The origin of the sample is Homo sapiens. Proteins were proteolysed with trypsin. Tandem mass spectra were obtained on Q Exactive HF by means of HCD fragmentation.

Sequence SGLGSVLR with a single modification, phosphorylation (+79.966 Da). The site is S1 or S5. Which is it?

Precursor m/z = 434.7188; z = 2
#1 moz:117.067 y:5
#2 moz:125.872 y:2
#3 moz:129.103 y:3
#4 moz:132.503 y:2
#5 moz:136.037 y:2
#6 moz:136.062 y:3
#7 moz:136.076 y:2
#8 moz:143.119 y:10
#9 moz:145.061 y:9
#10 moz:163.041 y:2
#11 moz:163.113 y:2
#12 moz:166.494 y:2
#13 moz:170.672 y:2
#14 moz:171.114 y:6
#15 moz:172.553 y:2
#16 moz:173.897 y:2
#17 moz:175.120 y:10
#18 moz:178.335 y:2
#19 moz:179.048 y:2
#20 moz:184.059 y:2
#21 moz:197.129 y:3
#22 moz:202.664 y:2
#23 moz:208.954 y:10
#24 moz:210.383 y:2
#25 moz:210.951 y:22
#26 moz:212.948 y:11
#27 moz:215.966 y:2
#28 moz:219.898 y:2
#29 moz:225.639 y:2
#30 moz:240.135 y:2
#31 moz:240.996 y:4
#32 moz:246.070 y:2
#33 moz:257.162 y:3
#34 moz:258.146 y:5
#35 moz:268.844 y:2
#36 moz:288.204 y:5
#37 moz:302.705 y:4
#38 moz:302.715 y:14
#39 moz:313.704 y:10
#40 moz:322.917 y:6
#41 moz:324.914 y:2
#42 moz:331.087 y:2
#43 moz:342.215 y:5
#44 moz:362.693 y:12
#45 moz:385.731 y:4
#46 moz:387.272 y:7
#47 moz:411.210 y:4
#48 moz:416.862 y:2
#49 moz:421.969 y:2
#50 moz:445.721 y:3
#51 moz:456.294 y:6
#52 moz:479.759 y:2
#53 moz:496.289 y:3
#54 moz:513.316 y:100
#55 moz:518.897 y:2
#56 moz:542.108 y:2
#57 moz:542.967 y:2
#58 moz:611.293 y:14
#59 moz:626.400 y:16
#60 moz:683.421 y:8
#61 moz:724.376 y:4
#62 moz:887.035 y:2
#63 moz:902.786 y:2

The peptide is SGLGS[+79.9663]VLR, with the modification on S5. Putting the modification on S5 matches b2 at 145.061, y6^2 at 362.693 and y5 at 611.293; putting it on S1 does not.

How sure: very strong, 99%
Explained peaks: 513.316 is y5-98, 626.400 is y6-98, 611.293 is y5, 362.693 is y6^2, 175.120 is y1, 313.704 is y6-98^2, 143.119 is internal GL-28, 145.061 is b2, 683.421 is y7-98, 387.272 is y3, 171.114 is internal GL, 456.294 is y4-98, 117.067 is a2, 258.146 is b3, 342.215 is y7-98^2, 288.204 is y2, 385.731 is precursor-98^2, 724.376 is y6, 257.162 is y5-98^2, 240.135 is b3-18